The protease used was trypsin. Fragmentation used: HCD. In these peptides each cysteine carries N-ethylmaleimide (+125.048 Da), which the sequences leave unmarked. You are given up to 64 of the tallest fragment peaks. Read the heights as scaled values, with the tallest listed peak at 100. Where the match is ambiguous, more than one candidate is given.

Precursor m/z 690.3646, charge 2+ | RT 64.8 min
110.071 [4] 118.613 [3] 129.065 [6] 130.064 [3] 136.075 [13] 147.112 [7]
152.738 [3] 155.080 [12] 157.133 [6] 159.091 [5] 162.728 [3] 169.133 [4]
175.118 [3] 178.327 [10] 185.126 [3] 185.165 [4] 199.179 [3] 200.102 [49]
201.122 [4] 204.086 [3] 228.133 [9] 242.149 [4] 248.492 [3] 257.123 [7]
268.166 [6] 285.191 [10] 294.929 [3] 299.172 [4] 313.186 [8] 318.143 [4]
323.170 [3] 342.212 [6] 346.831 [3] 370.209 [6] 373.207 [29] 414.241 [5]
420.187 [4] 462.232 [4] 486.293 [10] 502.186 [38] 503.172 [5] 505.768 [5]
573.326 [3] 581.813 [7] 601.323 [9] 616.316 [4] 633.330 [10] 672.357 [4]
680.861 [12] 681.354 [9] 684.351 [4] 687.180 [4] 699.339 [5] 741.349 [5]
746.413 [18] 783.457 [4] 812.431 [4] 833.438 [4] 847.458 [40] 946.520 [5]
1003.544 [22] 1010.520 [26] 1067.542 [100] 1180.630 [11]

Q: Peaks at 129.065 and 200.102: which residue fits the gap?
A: The step is 71.037; alanine (A) has residue mass 71.037 and matches it.

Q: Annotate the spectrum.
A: 147.112 y1, 373.207 y3, 486.293 y4, 633.330 y5, 746.413 y6, 847.458 y7, 1010.520 y8, 505.768 y8++, 1067.542 y9, 1180.630 y10, 129.065 b2, 200.102 b3, 313.186 b4, 370.209 b5, 783.457 y7-CH4SO, 946.520 y8-CH4SO, 1003.544 y9-CH4SO, 581.813 y10-H2O++, 616.316 b7-H2O, 285.191 a4, 342.212 a5, 681.354 parent-H2O++, 157.133 int(AL-CO), 185.126 int(AL), 242.149 int(ALG), 136.075 imm(Y)

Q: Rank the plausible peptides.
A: GAALGYTLM[Oxidation]LPEK, probability 0.99